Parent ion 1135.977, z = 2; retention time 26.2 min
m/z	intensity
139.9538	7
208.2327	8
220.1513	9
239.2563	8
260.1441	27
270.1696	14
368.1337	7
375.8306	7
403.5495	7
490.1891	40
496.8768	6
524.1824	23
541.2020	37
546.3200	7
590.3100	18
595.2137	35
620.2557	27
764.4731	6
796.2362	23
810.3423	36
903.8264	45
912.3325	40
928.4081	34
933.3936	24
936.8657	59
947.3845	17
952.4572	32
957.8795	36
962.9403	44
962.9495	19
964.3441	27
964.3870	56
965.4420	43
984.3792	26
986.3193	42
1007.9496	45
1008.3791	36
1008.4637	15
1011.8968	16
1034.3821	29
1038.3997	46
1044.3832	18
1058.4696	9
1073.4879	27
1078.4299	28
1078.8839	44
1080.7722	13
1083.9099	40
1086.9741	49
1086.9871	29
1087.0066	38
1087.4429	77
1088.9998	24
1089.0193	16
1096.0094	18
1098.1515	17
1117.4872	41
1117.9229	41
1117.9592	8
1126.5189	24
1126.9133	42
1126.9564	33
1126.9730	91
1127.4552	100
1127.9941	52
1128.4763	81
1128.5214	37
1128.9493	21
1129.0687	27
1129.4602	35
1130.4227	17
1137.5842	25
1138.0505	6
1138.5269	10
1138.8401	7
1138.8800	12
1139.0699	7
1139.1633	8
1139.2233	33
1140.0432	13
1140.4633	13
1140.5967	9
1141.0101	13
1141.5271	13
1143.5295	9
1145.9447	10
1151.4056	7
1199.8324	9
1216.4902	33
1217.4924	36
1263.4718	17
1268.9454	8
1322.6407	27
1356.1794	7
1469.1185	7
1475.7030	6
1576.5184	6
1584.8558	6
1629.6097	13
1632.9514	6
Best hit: C(+57.02)PQDQS(+79.97)PDRVGTEMEQVSK
Confidence in the match: 60%
Ion assignments: 368.1337: b3-H2O; 590.3100: y5; 1008.4637: y9; 1086.9871: prec-H3PO4++; 1126.9564: prec-H2O++; 1127.4552: prec-NH3++; 1263.4718: b10; 1475.7030: y13

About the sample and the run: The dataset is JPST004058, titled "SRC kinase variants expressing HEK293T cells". Species of origin: Homo sapiens. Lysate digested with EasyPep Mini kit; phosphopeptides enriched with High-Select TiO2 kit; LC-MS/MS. The proteins underwent trypsin digestion.